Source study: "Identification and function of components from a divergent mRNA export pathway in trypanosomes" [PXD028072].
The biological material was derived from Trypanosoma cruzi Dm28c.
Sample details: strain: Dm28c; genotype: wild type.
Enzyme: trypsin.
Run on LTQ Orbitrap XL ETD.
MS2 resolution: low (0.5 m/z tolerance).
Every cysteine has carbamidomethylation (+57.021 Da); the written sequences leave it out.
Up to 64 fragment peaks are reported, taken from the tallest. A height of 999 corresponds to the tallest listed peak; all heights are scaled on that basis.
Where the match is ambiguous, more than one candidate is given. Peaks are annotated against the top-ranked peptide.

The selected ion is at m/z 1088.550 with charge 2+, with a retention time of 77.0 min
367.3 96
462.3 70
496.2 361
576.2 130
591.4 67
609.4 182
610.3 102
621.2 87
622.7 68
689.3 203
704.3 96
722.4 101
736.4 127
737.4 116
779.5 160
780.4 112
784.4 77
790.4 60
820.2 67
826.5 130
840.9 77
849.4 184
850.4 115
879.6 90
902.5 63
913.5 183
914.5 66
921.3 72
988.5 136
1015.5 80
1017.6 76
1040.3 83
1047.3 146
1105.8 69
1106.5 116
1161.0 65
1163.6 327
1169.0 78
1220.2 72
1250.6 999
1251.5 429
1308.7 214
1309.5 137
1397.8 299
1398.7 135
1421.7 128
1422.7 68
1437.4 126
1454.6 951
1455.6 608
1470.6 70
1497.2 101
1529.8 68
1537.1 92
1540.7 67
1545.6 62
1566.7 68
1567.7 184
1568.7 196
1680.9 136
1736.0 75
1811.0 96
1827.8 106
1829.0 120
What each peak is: 367.3: b4; 462.3: y4; 496.2: b5; 576.2: y5; 591.4: b6-H2O; 609.4: b6; 689.3: y6; 704.3: b7-H2O; 722.4: b7; 779.5: b8; 784.4: y14++; 826.5: y7; 840.9: y15++; 913.5: y8; 914.5: y8 isotope; 988.5: y18-H2O++; 1015.5: b19++; 1163.6: y10; 1250.6: y11; 1251.5: y11 isotope; 1397.8: y12; 1398.7: y12 isotope; 1454.6: y13; 1455.6: y13 isotope; 1470.6: b14-NH3; 1567.7: y14; 1568.7: y14 isotope; 1680.9: y15; 1827.8: b17
Top hit: (pyro)-QALAELLGFSSYSHLNLSDK
ID confidence: high, 99%
Runners-up: nothing close
Intensity explained: 66%
Bonds covered: 14 of 19
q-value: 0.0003
Source protein: Putative thimet oligopeptidase, putative,metallo-peptidase, clan MA(E), family M3 (TCDM_11091, V5AKY1)
Location: 265-284
Measured neutral mass: 2175.085 Da
Order not shown by the fragments: Q1-A4, S11-Y12, S18-D19